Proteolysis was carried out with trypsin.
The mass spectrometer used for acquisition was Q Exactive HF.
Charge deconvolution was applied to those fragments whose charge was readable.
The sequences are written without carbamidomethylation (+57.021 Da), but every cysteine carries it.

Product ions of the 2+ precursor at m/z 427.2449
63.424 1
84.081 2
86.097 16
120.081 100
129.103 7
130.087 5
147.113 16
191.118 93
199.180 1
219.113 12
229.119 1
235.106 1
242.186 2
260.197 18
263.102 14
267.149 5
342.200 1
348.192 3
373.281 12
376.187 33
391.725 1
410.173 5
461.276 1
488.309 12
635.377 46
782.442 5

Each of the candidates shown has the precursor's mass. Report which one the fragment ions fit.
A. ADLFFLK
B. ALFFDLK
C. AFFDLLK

C. How many b and y ions does each candidate match? 4 for A, 4 for B and 8 for C.

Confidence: 99%
Marked peaks:
84.081,immonium K-NH3
86.097,immonium L/I
120.081,immonium F
129.103,y1-H2O
130.087,y1-NH3
147.113,y1
191.118,a2
219.113,b2
229.119,int(DL)
235.106,int(FD-CO)
242.186,y2-H2O
260.197,y2
263.102,int(FD)
342.200,int(DLL)
373.281,y3
376.187,int(FDL)
391.725,y6²⁺
410.173,int(FFD)
488.309,y4
635.377,y5
782.442,y6